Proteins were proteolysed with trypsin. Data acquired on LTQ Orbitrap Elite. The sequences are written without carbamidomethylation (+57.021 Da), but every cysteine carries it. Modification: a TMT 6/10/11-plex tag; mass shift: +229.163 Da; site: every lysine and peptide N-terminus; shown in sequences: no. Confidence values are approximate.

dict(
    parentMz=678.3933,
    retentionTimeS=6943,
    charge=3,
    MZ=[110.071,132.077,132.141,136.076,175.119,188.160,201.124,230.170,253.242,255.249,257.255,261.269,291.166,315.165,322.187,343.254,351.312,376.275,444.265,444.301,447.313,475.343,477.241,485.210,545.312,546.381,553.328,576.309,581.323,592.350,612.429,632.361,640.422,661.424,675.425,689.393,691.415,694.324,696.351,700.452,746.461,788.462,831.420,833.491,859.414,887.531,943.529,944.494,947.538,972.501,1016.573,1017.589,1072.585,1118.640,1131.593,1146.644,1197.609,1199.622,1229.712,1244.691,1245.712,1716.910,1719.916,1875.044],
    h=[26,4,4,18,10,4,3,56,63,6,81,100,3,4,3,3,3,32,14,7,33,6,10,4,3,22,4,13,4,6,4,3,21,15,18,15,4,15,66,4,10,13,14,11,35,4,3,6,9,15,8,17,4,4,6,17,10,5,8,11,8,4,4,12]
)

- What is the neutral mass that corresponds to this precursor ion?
  Mass (neutral) 2032.158 Da, computed as (m/z − 1.00728) × 3.

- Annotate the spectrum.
  175.119 -> y(1), 230.170 -> intact tag, 444.265 -> y(9)++, 477.241 -> y(5), 576.309 -> y(6), 689.393 -> y(7), 788.462 -> y(8), 887.531 -> y(9), 1016.573 -> y(10), 1017.589 -> b(5), 1118.640 -> a(6), 1131.593 -> y(11), 1146.644 -> b(6), 1244.691 -> y(12), 1245.712 -> b(7)

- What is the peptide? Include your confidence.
  KSDIDEVVLVGGSTR [confident]